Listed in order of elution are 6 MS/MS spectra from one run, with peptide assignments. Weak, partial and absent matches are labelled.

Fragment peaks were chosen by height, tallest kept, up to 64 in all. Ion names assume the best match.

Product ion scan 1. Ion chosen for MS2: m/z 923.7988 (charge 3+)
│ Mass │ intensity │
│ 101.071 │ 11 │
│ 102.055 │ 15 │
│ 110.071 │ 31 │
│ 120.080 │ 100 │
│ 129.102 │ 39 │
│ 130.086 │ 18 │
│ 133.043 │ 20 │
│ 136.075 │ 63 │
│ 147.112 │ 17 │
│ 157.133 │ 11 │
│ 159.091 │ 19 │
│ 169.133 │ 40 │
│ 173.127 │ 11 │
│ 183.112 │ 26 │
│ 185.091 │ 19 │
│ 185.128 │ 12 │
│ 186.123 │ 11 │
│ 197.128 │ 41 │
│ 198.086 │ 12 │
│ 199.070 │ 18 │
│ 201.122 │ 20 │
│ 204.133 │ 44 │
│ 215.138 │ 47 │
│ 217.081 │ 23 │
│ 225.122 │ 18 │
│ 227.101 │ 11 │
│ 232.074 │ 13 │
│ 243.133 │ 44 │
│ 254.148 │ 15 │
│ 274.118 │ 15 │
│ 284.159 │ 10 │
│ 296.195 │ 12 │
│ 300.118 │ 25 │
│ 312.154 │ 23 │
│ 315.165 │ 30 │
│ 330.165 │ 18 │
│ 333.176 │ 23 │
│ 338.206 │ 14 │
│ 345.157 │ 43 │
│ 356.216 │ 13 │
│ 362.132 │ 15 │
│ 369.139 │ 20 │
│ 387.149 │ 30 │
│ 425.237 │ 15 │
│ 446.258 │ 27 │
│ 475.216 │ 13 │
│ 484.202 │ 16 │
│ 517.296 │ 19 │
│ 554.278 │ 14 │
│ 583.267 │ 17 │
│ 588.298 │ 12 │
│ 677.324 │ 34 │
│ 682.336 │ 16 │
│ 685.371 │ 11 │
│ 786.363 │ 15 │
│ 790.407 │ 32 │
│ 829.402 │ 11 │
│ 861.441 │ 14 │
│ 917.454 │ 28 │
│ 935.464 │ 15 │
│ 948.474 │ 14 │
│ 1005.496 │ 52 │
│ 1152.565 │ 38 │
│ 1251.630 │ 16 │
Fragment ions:
ion	m/z
y(1)	147.112
y(2)	204.133
y(3)	333.176
y(4)	446.258
y(5)	517.296
y(6)	677.324
y(7)	790.407
y(8)	861.441
y(9)	948.474
y(10)	1005.496
y(11)	1152.565
y(12)	1251.630
y(18)²⁺	917.454
b(2)	243.133
b(3)	356.216
b(6)	685.371
b(8)	935.464
y(1)-H2O	129.102
y(1)-NH3	130.086
y(2)-H2O	186.123
y(3)-H2O	315.165
y(6)-H2O²⁺	330.165
b(2)-H2O	225.122
b(3)-H2O	338.206
b(4)-H2O	425.237
b(5)-H2O	554.278
a(1)	102.055
a(2)	215.138
internal AL-CO	157.133
internal PV-CO	169.133
internal LS-CO	173.127
internal LS-H2O	183.112
internal PS	185.091
internal AL	185.128
internal PV	197.128
internal SE-H2O	199.070
internal LS	201.122
internal SE	217.081
internal C(+57.02)A	232.074
internal LC(+57.02)	274.118
internal SPV	284.159
internal PVV	296.195
internal PSD	300.118
internal ALC(+57.02)	345.157
internal PSDS	387.149
internal PSDSP	484.202
internal PSDSPV	583.267
imm F	120.080
imm C(cam)	133.043
imm Y	136.075
Possible identities:
1. ELLSELSYPSDSPVVFGSALC(+57.02)ALEGK with an M+1 precursor	confident
Elemental formula: C123H194N28O42S
Calculated mass: 2767.3626 Da
Backbone bonds with an ion: 16 of 25
Protein: Elongation factor Tu, mitochondrial (Bma-tufm-1, A0A4E9F3W6)
Residues: 202-227
Neutral mass: 2768.375 Da (M+1 peak)

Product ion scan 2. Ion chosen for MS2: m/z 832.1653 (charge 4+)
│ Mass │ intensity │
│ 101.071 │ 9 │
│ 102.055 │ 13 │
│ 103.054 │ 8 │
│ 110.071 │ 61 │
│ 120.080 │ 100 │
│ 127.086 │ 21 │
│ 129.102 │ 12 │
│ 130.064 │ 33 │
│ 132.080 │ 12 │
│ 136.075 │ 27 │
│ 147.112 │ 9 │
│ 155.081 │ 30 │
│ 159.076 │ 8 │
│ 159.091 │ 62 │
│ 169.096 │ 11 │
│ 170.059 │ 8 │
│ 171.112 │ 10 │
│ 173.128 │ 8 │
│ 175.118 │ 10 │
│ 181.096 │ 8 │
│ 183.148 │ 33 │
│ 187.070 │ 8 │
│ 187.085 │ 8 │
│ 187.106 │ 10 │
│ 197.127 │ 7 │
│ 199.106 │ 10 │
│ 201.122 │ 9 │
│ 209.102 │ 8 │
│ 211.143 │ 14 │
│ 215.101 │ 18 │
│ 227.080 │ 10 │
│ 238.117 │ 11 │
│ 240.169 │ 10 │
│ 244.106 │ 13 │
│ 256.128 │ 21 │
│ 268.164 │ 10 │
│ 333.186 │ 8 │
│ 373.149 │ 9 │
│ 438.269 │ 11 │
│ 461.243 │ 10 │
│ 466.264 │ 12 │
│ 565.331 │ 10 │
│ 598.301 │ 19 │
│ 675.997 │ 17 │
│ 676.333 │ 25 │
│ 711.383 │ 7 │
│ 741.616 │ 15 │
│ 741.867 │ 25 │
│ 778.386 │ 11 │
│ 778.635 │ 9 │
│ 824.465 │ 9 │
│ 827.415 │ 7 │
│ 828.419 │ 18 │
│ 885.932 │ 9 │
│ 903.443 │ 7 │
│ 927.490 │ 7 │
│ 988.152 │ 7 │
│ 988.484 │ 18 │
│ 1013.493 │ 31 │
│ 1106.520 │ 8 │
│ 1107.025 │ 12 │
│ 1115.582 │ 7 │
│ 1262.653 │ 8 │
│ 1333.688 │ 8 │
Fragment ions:
ion	m/z
y(1)	175.118
y(3)	333.186
y(4)	461.243
y(5)	598.301
y(6)	711.383
y(7)	824.465
y(9)	1115.582
y(10)	1262.653
y(11)	1333.688
y(14)²⁺	828.419
y(15)²⁺	885.932
y(18)²⁺	1013.493
y(18)³⁺	675.997
y(20)²⁺	1106.520
y(27)³⁺	988.152
b(2)	215.101
b(8)	827.415
a(2)	187.106
internal GP-CO	127.086
internal GP	155.081
internal TG	159.076
internal PT-CO	171.112
internal PT-H2O	181.096
internal PI-CO	183.148
internal GE	187.070
internal PT	199.106
internal HA	209.102
internal PI	211.143
internal PTG-H2O	238.117
internal WG	244.106
internal PTG	256.128
internal GPI	268.164
internal WGE	373.149
internal PTGPI	466.264
internal PTGPIV	565.331
imm Q	101.071
imm E	102.055
imm H	110.071
imm F	120.080
imm Y	136.075
imm W	159.091
y(18)³⁺ isotope	676.333
y(27)³⁺ isotope	988.484
y(20)²⁺ isotope	1107.025
Possible identities:
1. VDFPTGPIVWGEPGTN(+0.98)GQHAFYQLLHQGTR with an M+2 precursor	probable
Elemental formula: C152H219N41O44
Calculated mass: 3322.6160 Da
Backbone bonds with an ion: 16 of 29
Protein: Glucose-6-phosphate isomerase (bma-gpi-1, A0A0I9NC48)
Residues: 741-770
Neutral mass: 3324.632 Da (M+2 peak)

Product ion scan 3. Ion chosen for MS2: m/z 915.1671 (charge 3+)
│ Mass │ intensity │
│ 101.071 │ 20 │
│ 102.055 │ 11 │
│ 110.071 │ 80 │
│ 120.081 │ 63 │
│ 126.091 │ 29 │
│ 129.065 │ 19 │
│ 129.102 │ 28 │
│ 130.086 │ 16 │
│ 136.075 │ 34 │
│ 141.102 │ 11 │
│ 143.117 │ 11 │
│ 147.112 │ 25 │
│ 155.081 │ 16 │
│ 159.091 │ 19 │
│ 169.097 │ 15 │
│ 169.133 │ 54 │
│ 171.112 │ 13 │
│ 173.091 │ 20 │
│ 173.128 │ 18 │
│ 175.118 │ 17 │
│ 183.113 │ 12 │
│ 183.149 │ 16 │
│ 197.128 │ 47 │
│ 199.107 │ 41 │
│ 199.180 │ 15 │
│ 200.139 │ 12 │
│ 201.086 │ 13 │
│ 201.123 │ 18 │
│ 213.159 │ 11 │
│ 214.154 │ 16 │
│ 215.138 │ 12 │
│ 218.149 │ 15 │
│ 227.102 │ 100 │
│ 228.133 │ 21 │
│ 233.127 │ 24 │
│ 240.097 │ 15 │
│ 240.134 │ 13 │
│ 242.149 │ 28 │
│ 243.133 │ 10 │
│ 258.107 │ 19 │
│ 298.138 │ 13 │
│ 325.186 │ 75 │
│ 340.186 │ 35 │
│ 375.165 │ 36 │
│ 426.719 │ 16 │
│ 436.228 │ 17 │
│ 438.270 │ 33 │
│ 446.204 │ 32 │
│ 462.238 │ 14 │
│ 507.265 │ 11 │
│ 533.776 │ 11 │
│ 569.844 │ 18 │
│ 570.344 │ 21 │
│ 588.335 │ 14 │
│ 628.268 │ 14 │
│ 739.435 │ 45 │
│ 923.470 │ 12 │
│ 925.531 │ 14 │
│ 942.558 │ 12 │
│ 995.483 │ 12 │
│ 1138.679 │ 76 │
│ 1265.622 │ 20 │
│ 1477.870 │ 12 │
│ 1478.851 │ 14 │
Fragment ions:
ion	m/z
y(1)	147.112
y(2)	218.149
y(5)	588.335
y(8)	942.558
y(10)	1138.679
y(10)²⁺	569.844
y(13)	1477.870
y(13)²⁺	739.435
b(2)	201.086
b(3)	298.138
b(9)	995.483
b(13)	1265.622
y(1)-H2O	129.102
y(1)-NH3	130.086
y(2)-H2O	200.139
y(2)-NH3	201.123
y(8)-NH3	925.531
b(6)-H2O	628.268
a(1)	102.055
a(2)	173.091
internal VGA	228.133
internal AAP	240.134
internal PVQ	325.186
internal PEI	340.186
internal PYN	375.165
internal NAIH	436.228
internal IPVQ	438.270
internal APYN	446.204
imm Q	101.071
imm H	110.071
imm Y	136.075
y(10)²⁺ isotope	570.344
Possible identities:
1. EAPYNAIHVGAAAPEIPVQLIEQLAK with an M+1 precursor	probable
Elemental formula: C125H200N32O37
Calculated mass: 2741.4752 Da
Backbone bonds with an ion: 9 of 25
Protein: Protein-L-isoaspartate O-methyltransferase (bma-pcm-1.3, A0A0H5S6Z9)
Residues: 166-191
Neutral mass: 2742.479 Da (M+1 peak)

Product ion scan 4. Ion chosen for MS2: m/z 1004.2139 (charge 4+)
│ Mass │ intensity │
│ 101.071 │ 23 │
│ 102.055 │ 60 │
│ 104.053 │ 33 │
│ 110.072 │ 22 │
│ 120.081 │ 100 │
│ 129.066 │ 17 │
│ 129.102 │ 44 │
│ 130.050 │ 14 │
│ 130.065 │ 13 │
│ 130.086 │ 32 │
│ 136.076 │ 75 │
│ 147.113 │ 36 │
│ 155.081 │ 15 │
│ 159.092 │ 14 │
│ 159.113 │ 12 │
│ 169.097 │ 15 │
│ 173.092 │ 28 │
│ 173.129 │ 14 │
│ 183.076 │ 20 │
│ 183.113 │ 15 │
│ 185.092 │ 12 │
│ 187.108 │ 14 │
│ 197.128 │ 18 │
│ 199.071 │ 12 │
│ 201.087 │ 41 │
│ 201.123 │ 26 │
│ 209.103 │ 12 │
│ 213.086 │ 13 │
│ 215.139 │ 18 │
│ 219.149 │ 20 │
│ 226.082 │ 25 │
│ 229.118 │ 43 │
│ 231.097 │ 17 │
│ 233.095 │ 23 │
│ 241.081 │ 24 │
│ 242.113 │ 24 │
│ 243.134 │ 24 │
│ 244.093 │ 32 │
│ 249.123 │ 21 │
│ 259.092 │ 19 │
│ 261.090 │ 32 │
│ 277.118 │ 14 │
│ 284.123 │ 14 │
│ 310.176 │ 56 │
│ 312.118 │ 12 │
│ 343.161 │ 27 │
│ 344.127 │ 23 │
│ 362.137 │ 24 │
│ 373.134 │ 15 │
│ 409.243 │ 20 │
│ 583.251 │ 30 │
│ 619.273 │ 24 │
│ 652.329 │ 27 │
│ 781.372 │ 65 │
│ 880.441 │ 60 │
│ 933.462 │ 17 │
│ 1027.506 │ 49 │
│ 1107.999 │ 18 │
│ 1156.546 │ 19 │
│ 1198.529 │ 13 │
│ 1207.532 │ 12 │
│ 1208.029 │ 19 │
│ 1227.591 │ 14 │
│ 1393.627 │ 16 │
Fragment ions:
ion	m/z
y(1)	147.113
y(2)	310.176
y(3)	409.243
y(5)	652.329
y(6)	781.372
y(7)	880.441
y(8)	1027.506
y(9)	1156.546
y(10)	1227.591
b(2)	261.090
b(3)	362.137
b(6)	619.273
b(24)²⁺	1207.532
y(1)-H2O	129.102
y(1)-NH3	130.086
b(3)-H2O	344.127
b(24)-H2O²⁺	1198.529
a(2)	233.095
internal TA-H2O	155.081
internal SV-CO	159.113
internal SV-H2O	169.097
internal TA	173.092
internal EA-H2O	183.076
internal SV	187.108
internal EA	201.087
internal VE-CO	201.123
internal AH	209.103
internal ET-H2O	213.086
internal EI-CO	215.139
internal EN-H2O	226.082
internal VE	229.118
internal ET	231.097
internal EE-H2O	241.081
internal EI	243.134
internal EN	244.093
internal EF-CO	249.123
internal EE	259.092
internal EF	277.118
internal VEN	343.161
internal ENE	373.134
imm E	102.055
imm M	104.053
imm H	110.072
imm F	120.081
imm Y	136.076
b(24)²⁺ isotope	1208.029
Possible identities:
1. METASVVEASGDGETEDAHALLAEIEEAEFVENEVYK with an M+2 precursor	probable
Elemental formula: C171H263N41O68S
Calculated mass: 4010.8103 Da
Backbone bonds with an ion: 13 of 36
Protein: BMA-HRP-2, isoform a (Bma-hrp-2, A0A0I9NB42)
Residues: 118-154
Neutral mass: 4012.826 Da (M+2 peak)

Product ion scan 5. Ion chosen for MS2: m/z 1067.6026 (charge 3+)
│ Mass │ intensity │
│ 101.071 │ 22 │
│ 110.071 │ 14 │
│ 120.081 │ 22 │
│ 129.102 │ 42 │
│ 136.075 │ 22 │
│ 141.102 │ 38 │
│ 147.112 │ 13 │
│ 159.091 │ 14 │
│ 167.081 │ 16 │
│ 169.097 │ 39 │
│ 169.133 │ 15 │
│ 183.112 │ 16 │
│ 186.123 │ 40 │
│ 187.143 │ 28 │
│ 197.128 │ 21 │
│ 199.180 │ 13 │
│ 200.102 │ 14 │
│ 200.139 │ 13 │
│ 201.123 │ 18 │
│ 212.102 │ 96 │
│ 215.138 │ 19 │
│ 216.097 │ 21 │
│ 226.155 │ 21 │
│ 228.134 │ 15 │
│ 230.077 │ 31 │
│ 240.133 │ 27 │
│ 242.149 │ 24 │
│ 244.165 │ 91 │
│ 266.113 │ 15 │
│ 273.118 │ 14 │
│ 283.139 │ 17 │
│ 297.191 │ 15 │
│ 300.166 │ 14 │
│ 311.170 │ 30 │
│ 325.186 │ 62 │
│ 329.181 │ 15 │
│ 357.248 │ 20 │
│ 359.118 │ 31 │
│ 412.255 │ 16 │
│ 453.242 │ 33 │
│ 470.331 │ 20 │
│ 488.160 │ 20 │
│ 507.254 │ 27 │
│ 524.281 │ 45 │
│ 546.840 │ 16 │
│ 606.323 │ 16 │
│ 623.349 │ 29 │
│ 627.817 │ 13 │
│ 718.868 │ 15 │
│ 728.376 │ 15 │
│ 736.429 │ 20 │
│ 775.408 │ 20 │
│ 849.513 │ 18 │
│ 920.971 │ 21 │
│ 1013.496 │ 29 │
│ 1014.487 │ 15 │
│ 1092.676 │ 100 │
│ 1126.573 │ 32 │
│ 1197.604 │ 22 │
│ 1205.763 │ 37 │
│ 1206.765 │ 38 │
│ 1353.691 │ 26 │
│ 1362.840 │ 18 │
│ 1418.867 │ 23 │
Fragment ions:
ion	m/z
y(1)	147.112
y(2)	244.165
y(3)	357.248
y(4)	470.331
y(10)	1092.676
y(10)²⁺	546.840
y(11)	1205.763
y(14)	1418.867
b(2)	230.077
b(3)	359.118
b(4)	488.160
b(8)	1013.496
b(8)²⁺	507.254
b(9)	1126.573
b(10)	1197.604
b(11)²⁺	627.817
b(12)	1353.691
y(1)-H2O	129.102
y(2)-H2O	226.155
b(13)-H2O²⁺	718.868
b(14)-H2O²⁺	775.408
internal AGV	228.134
internal LAG	242.149
internal SQG	273.118
internal ISQ-H2O	311.170
internal LPN	325.186
internal ISQ	329.181
internal IQAV	412.255
internal PNIQ	453.242
internal PNIQA	524.281
internal PNIQAV	623.349
imm Q	101.071
y(11) isotope	1206.765
Possible identities:
1. NDEELNK(+57.02)LLAGVTISQGGVLPNIQAVLLPK	likely
Neutral mass: 3199.786 Da

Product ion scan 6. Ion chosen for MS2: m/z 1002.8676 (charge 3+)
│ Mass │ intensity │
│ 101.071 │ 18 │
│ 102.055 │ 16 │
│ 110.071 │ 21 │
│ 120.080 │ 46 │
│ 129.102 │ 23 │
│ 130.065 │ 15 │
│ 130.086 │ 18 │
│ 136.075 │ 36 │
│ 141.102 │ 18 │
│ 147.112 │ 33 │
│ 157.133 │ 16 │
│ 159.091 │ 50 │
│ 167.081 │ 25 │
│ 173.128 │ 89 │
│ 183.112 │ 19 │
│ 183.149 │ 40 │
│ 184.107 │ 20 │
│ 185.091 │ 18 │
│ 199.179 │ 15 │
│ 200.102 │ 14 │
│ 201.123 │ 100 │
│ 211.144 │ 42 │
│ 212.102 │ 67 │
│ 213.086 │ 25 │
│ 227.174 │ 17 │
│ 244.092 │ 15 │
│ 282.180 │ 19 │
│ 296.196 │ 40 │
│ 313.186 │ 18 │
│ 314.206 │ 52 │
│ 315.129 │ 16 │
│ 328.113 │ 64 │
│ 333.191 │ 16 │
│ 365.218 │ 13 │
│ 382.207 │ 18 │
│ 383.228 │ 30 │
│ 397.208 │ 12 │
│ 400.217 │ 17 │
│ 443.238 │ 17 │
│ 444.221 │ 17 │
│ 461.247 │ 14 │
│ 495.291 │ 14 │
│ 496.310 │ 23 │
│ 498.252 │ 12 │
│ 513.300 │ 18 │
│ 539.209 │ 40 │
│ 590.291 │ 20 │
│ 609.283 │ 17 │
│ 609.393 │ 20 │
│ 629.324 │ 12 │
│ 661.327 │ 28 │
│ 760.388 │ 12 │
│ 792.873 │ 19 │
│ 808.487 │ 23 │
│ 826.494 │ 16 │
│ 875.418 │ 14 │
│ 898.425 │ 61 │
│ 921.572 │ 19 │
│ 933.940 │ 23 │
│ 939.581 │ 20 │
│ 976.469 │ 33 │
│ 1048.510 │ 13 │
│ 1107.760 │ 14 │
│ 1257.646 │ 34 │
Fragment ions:
ion	m/z
y(1)	147.112
y(2)	333.191
y(3)	461.247
y(4)	590.291
y(5)	661.327
y(6)	760.388
y(7)	875.418
y(8)	976.469
y(11)	1257.646
y(11)²⁺	629.324
y(14)²⁺	792.873
y(16)²⁺	898.425
y(17)²⁺	933.940
b(2)	201.123
b(3)	314.206
b(8)	826.494
b(9)	939.581
y(1)-H2O	129.102
y(1)-NH3	130.086
y(3)-H2O	443.238
y(3)-NH3	444.221
b(2)-H2O	183.112
b(3)-H2O	296.196
b(5)-H2O	496.310
b(6)-H2O	609.393
b(8)-H2O	808.487
b(9)-H2O	921.572
a(2)	173.128
internal PL-CO	183.149
internal PN-CO	184.107
internal PD-CO	185.091
internal LL-CO	199.179
internal QA	200.102
internal PL	211.144
internal PN	212.102
internal PD	213.086
internal LL	227.174
internal PLA	282.180
internal IQA	313.186
internal PDD	328.113
internal PLAT	383.228
internal DPLA	397.208
internal SIQA	400.217
internal PLATD	498.252
internal PNPDD	539.209
internal PDDPLA	609.283
imm Q	101.071
imm E	102.055
imm W	159.091
Possible identities:
1. TVLLSIQALLSAPNPDDPLATDVAEQWK with an M+1 precursor	confident
Elemental formula: C135H217N33O44
Calculated mass: 3004.5757 Da
Backbone bonds with an ion: 16 of 27
Neutral mass: 3005.581 Da (M+1 peak)

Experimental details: Sample species: Brugia malayi. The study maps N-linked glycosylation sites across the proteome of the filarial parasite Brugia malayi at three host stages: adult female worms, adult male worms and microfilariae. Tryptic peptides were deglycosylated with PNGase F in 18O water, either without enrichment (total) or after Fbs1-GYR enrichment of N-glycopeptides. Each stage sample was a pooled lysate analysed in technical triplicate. Recorded for this sample: material: microfilariae; time: microfilariae; treatment: PNGase F deglycosylation in 18O water; extract: total tryptic peptides (no enrichment). Digestion: trypsin. How were the spectra acquired? On Q Exactive, using HCD.